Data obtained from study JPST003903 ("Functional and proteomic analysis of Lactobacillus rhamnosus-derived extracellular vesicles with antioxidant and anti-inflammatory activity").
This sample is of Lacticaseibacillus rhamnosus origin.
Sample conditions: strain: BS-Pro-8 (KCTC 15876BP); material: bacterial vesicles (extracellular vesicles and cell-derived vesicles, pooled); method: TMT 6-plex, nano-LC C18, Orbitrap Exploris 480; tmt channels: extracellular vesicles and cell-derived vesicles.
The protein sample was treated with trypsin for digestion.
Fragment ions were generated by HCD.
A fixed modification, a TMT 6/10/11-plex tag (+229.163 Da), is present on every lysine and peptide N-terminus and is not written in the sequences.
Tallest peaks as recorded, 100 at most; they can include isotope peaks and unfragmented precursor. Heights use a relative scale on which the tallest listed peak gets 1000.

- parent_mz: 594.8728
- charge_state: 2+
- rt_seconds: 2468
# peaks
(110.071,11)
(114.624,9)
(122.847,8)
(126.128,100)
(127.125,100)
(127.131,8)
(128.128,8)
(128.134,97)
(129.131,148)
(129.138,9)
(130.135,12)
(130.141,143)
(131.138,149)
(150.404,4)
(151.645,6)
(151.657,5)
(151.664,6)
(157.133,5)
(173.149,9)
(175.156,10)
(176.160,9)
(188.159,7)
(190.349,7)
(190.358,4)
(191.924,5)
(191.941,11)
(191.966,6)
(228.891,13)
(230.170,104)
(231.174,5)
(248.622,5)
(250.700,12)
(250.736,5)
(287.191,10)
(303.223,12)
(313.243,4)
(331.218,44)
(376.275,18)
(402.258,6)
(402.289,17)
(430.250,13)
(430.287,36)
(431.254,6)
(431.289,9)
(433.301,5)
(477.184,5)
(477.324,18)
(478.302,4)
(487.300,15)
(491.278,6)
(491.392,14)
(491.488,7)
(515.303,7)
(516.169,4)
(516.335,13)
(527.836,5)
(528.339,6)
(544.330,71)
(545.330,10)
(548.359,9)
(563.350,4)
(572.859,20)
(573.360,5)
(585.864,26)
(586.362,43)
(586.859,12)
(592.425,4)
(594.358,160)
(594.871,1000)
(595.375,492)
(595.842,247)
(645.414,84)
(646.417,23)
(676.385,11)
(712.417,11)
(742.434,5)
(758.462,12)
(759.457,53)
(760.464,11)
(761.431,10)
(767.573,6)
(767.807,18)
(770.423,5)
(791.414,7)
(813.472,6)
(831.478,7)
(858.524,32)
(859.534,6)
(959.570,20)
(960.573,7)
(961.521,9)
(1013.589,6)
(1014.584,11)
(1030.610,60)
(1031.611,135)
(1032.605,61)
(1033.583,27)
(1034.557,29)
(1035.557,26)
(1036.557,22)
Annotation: y1 376.275, y2 477.324, y3 548.359, y4 645.414, y5 759.457, y6 858.524, b1 331.218, b2 430.287, b3 544.330, b5 712.417, b6 813.472, y5-NH3 742.434, a1 303.223, a2 402.289, a3 516.335, precursor-H2O++ 585.864, precursor-NH3++ 586.362, precursor++ 594.871, whole tag 230.170, reporter 126.128, reporter 127.125, reporter 127.131, reporter 128.128, reporter 128.134, reporter 129.131, reporter 129.138, reporter 130.135, reporter 130.141, reporter 131.138, whole tag iso1 231.174, b2 iso1 431.289, b3 iso1 545.330, precursor-NH3++ iso1 586.859, precursor++ iso1 595.375, y4 iso1 646.417, y5 iso1 760.464, y6 iso1 859.534
Likeliest peptide: TVNPATK, firm, 99%
Elemental formula: C47[13C]8H95N11[15N]2O15 | Monoisotopic mass: 1187.7280 Da | Error: +2.6 ppm | Explained intensity: 71% | Order not fixed by the main ion series: none